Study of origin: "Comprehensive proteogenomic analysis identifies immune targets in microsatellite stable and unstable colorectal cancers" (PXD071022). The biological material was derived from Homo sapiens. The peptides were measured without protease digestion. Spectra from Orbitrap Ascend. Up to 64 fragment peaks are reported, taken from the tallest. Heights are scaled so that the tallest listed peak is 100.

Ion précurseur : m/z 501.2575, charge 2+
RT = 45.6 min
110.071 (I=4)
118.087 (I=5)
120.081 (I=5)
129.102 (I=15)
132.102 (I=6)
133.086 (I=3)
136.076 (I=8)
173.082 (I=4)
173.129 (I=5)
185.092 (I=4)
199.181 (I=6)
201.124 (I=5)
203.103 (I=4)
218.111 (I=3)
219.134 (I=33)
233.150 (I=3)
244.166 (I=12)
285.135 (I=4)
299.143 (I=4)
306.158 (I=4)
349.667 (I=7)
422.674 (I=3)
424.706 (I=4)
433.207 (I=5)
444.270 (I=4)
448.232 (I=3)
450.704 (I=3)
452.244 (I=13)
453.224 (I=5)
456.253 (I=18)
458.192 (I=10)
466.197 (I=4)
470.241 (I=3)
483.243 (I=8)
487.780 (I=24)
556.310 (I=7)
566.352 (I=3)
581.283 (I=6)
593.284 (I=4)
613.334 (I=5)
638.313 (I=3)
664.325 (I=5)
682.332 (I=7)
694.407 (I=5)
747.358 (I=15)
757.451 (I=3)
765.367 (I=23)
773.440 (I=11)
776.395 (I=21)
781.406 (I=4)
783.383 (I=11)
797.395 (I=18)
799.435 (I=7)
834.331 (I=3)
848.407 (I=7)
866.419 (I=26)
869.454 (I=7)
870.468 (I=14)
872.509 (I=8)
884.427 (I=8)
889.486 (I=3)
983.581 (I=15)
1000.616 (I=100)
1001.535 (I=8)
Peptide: APHFQTTTV, 99%
Modifications: none
Molecular formula: C45H68N12O14
Monoisotopic mass: 1000.4978 Da
Precursor error: +2.6 ppm
Bonds covered: 6 of 8
Source protein: Integrin alpha-11 (ITGA11, Q9UKX5)
Precursor neutral mass: 1000.500 Da
Peak identities: 110.07 (imm H) | 118.09 (y(1)) | 120.08 (imm F) | 201.12 (y(2)-H2O) | 218.11 (b(4)-H2O(2+)) | 219.13 (y(2)) | 306.16 (b(3)) | 453.22 (b(4)) | 581.28 (b(5)) | 664.33 (b(6)-H2O) | 682.33 (b(6)) | 765.37 (b(7)-H2O) | 783.38 (b(7)) | 866.42 (b(8)-H2O) | 884.43 (b(8))